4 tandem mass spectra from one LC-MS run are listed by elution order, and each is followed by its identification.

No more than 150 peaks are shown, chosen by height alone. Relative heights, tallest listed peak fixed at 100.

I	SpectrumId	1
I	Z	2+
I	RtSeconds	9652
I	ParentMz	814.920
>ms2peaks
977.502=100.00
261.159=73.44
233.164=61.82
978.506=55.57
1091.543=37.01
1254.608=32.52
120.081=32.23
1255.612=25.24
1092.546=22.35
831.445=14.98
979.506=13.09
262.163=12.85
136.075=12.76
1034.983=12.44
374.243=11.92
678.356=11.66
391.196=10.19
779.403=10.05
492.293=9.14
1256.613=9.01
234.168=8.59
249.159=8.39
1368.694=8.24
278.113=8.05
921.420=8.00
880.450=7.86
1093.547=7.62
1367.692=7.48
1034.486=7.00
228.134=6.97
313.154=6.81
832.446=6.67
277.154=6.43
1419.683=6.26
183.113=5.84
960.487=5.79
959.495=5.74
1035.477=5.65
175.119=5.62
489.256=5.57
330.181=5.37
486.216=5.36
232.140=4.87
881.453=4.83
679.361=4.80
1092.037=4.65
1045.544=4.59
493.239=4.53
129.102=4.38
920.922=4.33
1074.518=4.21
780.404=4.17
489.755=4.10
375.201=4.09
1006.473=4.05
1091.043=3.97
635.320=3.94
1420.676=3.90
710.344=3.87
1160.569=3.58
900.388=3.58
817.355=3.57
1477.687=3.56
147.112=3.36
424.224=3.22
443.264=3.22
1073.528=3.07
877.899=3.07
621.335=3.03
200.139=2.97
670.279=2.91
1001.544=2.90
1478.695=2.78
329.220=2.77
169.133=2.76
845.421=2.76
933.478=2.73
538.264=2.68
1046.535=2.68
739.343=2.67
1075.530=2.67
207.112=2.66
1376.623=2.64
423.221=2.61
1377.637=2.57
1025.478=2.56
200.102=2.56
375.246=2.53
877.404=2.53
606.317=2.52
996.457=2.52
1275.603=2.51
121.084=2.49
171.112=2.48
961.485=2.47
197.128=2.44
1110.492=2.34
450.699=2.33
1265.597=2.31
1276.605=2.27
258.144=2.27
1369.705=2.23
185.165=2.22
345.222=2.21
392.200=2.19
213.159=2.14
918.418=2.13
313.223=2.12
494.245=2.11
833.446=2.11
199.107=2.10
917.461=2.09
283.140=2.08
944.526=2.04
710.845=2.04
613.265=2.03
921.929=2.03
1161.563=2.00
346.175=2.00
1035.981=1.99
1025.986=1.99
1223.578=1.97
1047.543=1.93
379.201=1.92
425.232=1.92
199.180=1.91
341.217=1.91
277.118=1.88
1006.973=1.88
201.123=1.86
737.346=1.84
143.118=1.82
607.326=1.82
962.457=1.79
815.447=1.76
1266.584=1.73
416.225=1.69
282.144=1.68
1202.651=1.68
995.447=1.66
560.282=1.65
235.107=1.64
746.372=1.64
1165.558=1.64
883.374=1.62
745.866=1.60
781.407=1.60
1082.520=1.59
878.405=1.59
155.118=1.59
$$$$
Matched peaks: 120.081 is imm(F); 121.084 is imm(F) M+1; 136.075 is imm(Y); 143.118 is LG-CO internal; 171.112 is LG internal; 175.119 is y1; 199.107 is PT internal; 232.140 is y2; 233.164 is a2; 234.168 is a2 M+1; 249.159 is IY-CO internal; 261.159 is b2; 262.163 is b2 M+1; 277.118 is EF internal; 277.154 is IY internal; 278.113 is YN internal; 345.222 is y3; 374.243 is b3; 375.246 is b3 M+1; 391.196 is IYN internal; 392.200 is IYN internal M+1; 424.224 is FIY internal; 425.232 is FIY internal M+1; 486.216 is PTTGE internal; 489.256 is y9^2; 489.755 is y9^2 M+1; 492.293 is y4; 538.264 is FIYN internal; 621.335 is y5; 678.356 is y6; 679.361 is y6 M+1; 779.403 is y7; 780.404 is y7 M+1; 781.407 is y7 M+2; 831.445 is b7-H2O; 832.446 is b7-H2O M+1; 833.446 is b7-H2O M+2; 880.450 is y8; 881.453 is y8 M+1; 933.478 is b8-NH3; 959.495 is y9-H2O; 977.502 is y9; 978.506 is y9 M+1; 979.506 is y9 M+2; 1073.528 is y10-H2O; 1074.518 is y10-NH3; 1075.530 is y10-NH3 M+1; 1091.543 is y10; 1092.546 is y10 M+1; 1093.547 is y10 M+2; 1254.608 is y11; 1255.612 is y11 M+1; 1256.613 is y11 M+2; 1367.692 is y12; 1368.694 is y12 M+1; 1369.705 is y12 M+2
Assignment: LFIYNPTTGEFLGR at M+1 (90%)
Elemental formula: C77H114N18O21
Theoretical neutral mass: 1626.8406 Da
Intensity explained: 72%
Bond coverage: 12 of 13

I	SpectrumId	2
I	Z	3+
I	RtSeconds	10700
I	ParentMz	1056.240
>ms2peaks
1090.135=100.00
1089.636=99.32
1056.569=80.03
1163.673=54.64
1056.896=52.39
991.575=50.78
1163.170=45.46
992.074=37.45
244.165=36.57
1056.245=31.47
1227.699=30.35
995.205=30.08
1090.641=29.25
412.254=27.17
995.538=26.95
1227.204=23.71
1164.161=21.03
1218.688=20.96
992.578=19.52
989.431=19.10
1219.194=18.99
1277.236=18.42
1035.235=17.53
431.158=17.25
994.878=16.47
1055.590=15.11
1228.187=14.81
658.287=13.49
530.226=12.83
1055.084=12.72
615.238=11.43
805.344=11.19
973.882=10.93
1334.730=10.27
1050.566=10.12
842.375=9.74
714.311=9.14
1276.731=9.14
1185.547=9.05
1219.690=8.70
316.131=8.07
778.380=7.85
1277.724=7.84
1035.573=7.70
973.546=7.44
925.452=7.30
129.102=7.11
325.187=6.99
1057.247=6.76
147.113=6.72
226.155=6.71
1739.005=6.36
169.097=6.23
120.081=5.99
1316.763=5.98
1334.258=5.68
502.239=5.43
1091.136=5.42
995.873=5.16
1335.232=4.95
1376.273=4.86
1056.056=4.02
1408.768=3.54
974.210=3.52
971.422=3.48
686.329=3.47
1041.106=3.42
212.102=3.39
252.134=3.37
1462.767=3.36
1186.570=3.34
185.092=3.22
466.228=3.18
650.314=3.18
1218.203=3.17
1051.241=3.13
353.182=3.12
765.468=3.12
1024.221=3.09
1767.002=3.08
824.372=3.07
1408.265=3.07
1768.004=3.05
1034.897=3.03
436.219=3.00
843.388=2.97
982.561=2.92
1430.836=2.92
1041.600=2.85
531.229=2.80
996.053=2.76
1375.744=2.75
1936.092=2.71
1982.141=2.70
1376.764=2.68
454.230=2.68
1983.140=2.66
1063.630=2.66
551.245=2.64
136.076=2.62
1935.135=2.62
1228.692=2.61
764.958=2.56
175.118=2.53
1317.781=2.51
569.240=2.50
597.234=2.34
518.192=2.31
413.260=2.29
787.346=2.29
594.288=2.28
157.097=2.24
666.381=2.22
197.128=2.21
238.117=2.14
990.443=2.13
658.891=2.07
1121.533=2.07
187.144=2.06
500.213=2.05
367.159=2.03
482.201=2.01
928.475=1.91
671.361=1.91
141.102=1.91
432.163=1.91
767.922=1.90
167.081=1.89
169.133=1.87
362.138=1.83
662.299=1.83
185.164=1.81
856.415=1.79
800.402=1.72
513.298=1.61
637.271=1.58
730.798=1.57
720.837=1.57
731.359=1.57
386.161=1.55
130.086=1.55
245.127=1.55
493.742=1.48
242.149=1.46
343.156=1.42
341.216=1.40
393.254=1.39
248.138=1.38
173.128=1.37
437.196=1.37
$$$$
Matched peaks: 120.081 is imm(F); 129.102 is y1-H2O; 130.086 is y1-NH3; 141.102 is PA-CO internal; 147.113 is y1; 157.097 is a2; 167.081 is b2-H2O; 169.097 is PA internal; 169.133 is PV-CO internal; 185.092 is b2; 197.128 is PV internal; 212.102 is PN internal; 226.155 is y2-H2O; 244.165 is y2; 245.127 is FP internal; 316.131 is PAM[+15.9949] internal; 325.187 is a4; 353.182 is b4; 362.138 is M[+15.9949]DV internal; 412.254 is y4; 413.260 is y4 M+1; 431.158 is PAM[+15.9949]D internal; 432.163 is PAM[+15.9949]D internal M+1; 436.219 is b5-CH4SO; 454.230 is PNLE internal; 482.201 is b5-H2O; 500.213 is b5; 513.298 is y5; 530.226 is PAM[+15.9949]DV internal; 531.229 is PAM[+15.9949]DV internal M+1; 551.245 is b6-CH4SO; 597.234 is b6-H2O; 615.238 is b6; 650.314 is b7-CH4SO; 658.287 is PAM[+15.9949]DVQ internal; 658.891 is y13^2; 666.381 is PNLEVL internal; 671.361 is y7; 714.311 is b7; 764.958 is y15^2; 824.372 is b8-H2O; 842.375 is b8; 971.422 is b9-H2O; 982.561 is y19-H2O^2; 989.431 is b9; 991.575 is y19^2; 992.074 is y19^2 M+1; 992.578 is y19^2 M+2; 994.878 is y28^3; 995.205 is y28^3 M+1; 995.538 is y28^3 M+2; 995.873 is y28^3 M+3; 1034.897 is prec-CH4SO^3; 1041.106 is y20^2; 1041.600 is y20^2 M+1; 1050.566 is prec-NH3^3; 1089.636 is y21^2; 1090.135 is y21^2 M+1; 1090.641 is y21^2 M+2; 1091.136 is y21^2 M+3; 1163.170 is y22^2; 1163.673 is y22^2 M+1; 1185.547 is b11; 1218.203 is y23-H2O^2; 1218.688 is y23-NH3^2; 1219.194 is y23-NH3^2 M+1; 1219.690 is y23-NH3^2 M+2; 1227.204 is y23^2; 1227.699 is y23^2 M+1; 1276.731 is y24^2; 1277.236 is y24^2 M+1; 1316.763 is y13; 1334.258 is y25^2; 1982.141 is y19; 1983.140 is y19 M+1
Assignment: PSPAM[+15.9949]DVQFPVPNLEVLPRPPVVASTPAPK (90%)
Elemental formula: C145H232N36O41S
Theoretical neutral mass: 3165.6896 Da
Intensity explained: 67%
Bond coverage: 16 of 29

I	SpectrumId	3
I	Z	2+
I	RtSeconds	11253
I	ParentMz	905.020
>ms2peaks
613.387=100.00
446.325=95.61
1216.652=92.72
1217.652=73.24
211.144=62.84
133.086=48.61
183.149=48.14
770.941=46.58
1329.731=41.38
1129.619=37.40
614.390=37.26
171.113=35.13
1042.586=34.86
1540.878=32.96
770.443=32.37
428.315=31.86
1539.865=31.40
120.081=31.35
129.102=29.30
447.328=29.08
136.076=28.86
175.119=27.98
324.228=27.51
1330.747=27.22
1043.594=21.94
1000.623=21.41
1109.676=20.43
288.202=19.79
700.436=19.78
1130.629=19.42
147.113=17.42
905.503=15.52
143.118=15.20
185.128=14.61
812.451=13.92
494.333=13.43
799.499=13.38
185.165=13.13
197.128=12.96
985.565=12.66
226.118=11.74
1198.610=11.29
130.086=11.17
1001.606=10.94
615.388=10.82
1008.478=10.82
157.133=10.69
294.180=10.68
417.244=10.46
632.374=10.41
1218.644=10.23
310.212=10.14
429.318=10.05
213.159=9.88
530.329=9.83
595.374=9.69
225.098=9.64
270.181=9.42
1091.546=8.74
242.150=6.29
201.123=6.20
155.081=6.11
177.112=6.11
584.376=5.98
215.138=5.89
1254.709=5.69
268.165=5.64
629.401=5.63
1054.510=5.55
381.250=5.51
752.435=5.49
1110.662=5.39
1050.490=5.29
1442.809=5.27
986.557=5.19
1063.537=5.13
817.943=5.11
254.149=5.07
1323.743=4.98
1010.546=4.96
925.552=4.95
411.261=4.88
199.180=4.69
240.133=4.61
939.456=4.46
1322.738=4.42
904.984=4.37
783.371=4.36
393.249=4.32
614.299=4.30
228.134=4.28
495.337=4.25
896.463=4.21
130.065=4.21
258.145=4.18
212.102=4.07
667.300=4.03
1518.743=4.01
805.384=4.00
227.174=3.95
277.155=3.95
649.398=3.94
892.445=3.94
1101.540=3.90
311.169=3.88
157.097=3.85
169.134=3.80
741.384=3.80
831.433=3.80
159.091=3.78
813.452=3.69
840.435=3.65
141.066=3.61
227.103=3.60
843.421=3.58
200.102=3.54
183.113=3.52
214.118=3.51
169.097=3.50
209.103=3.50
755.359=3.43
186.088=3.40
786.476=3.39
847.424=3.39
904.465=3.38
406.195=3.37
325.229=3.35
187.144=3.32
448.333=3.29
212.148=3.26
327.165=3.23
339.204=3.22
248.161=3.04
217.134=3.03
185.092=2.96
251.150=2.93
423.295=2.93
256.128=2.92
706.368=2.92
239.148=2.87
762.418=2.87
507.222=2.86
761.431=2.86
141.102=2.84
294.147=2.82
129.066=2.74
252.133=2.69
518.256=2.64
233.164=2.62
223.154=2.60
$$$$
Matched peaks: 143.118 is a2; 171.113 is b2; 175.119 is y1; 268.165 is AVP internal; 270.181 is b3; 288.202 is y2; 310.212 is VPL internal; 324.228 is PLL internal; 325.229 is PLL internal M+1; 381.250 is AVPL internal; 411.261 is PLLS internal; 417.244 is y3; 423.295 is VPLL internal; 530.329 is y4; 629.401 is y5; 700.436 is y6; 761.431 is y15-H2O^2; 770.443 is y15^2; 770.941 is y15^2 M+1; 799.499 is y7; 985.565 is y9; 1010.546 is b11; 1042.586 is y10; 1043.594 is y10 M+1; 1129.619 is y11; 1130.629 is y11 M+1; 1216.652 is y12; 1217.652 is y12 M+1; 1329.731 is y13; 1442.809 is y14; 1539.865 is y15; 1540.878 is y15 M+1
Assignment: VAVPLLSSGGQ[+0.9840]VAVLELR (99%)
Elemental formula: C81H141N21O25
Theoretical neutral mass: 1808.0407 Da
Intensity explained: 37%
Bond coverage: 15 of 17

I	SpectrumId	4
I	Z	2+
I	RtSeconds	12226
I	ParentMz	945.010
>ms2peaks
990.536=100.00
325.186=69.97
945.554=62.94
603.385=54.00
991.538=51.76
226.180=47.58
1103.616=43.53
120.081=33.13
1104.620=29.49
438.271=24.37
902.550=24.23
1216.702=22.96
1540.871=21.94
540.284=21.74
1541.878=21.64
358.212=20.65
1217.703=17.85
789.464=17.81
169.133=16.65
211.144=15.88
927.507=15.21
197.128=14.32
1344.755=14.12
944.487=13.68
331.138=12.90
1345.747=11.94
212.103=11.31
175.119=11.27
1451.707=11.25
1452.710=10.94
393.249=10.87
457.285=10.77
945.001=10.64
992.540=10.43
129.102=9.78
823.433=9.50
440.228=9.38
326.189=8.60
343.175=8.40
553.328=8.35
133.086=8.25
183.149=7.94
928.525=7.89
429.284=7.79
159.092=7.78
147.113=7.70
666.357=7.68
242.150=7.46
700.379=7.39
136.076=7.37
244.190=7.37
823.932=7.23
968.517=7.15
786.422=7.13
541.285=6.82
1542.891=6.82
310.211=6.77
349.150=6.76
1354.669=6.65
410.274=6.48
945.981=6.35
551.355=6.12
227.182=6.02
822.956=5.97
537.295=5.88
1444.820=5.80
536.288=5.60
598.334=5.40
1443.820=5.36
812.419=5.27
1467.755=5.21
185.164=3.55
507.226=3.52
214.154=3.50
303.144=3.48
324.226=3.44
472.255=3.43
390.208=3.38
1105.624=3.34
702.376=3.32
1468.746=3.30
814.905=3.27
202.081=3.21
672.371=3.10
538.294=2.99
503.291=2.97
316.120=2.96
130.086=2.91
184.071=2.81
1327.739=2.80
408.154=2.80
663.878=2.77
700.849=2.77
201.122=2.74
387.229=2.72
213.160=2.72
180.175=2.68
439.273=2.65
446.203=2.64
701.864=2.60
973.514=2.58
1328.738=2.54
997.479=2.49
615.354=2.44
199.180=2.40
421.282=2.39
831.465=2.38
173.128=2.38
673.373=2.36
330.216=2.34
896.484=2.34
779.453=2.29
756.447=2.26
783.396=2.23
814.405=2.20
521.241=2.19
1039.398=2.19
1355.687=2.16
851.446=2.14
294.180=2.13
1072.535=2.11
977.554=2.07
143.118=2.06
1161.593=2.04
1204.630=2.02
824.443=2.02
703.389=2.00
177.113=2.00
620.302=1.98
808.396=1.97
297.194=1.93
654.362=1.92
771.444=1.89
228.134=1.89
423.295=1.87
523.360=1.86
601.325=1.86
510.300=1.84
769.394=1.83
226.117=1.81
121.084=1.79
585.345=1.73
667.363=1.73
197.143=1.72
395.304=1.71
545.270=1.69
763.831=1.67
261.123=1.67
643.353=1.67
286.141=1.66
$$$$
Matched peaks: 120.081 is imm(F); 121.084 is imm(F) M+1; 136.076 is imm(Y); 175.119 is y1; 184.071 is b2-H2O; 202.081 is b2; 324.226 is ILP internal; 325.186 is PVQ internal; 326.189 is PVQ internal M+1; 331.138 is b3-H2O; 349.150 is b3; 390.208 is y4; 438.271 is PVQI internal; 439.273 is PVQI internal M+1; 446.203 is b4; 472.255 is FPVQ internal; 503.291 is y5; 545.270 is b5; 551.355 is PVQIL internal; 663.878 is y12-H2O^2; 666.357 is y6; 667.363 is y6 M+1; 769.394 is b7-NH3; 786.422 is b7; 973.514 is y9-NH3; 990.536 is y9; 991.538 is y9 M+1; 992.540 is y9 M+2; 1103.616 is y10; 1104.620 is y10 M+1; 1105.624 is y10 M+2; 1216.702 is y11; 1217.703 is y11 M+1; 1327.739 is y12-NH3; 1328.738 is y12-NH3 M+1; 1344.755 is y12; 1345.747 is y12 M+1; 1443.820 is y13; 1444.820 is y13 M+1; 1540.871 is y14; 1541.878 is y14 M+1; 1542.891 is y14 M+2
Assignment: [+43.0058]-ASFPVQILPNLYLGSAR (99%)
Elemental formula: C87H137N23O24
Theoretical neutral mass: 1888.0207 Da
Intensity explained: 45%
Bond coverage: 11 of 16

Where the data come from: This sample is of Homo sapiens origin. Recorded for this sample: run type: fraction series; strain: HEK293; material: cells; dose: 250 µg peptide; fraction: 05. The digestion used trypsin. Which fragmentation method? HCD.